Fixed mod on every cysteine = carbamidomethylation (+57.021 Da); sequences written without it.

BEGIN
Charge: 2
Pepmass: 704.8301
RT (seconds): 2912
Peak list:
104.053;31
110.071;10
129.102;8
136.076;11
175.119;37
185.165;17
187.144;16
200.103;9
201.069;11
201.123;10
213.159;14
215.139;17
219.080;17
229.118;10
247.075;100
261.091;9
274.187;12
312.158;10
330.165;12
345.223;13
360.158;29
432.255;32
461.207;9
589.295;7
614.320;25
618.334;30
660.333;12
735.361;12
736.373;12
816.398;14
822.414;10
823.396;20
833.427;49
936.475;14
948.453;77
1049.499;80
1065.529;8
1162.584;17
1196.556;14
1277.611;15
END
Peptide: MDLTDQSWSAVR - 0.99
Theoretical neutral mass: 1407.6453 Da
Backbone bonds with an ion: 10 of 11
Taxon: Frankia alni
Ions assigned: 104.053 (imm. M), 175.119 (y1+), 187.144 (internal LT-CO), 201.123 (internal DL-CO), 215.139 (internal LT), 219.080 (a2+), 229.118 (internal DL), 247.075 (b2+), 274.187 (y2+), 330.165 (internal DLT), 345.223 (y3+), 360.158 (b3+), 432.255 (y4+), 461.207 (b4+), 618.334 (y5+), 816.398 (y7-NH3+), 833.427 (y7+), 948.453 (y8+), 1049.499 (y9+), 1162.584 (y10+), 1277.611 (y11+)

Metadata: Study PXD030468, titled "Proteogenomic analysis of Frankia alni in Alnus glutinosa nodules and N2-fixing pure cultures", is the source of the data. This sample is of Frankia alni origin. Proteogenomic comparison of the nitrogen-fixing actinobacterium Frankia alni in symbiosis (Alnus glutinosa root nodules, 21 days after inoculation) with nitrogen-replete pure cultures grown on propionate and ammonium. Proteins were quantified by spectral counting to find those more or less abundant in nodules. Recorded for this sample: strain: ACN14a. Protease used: trypsin. Acquired on Q Exactive HF.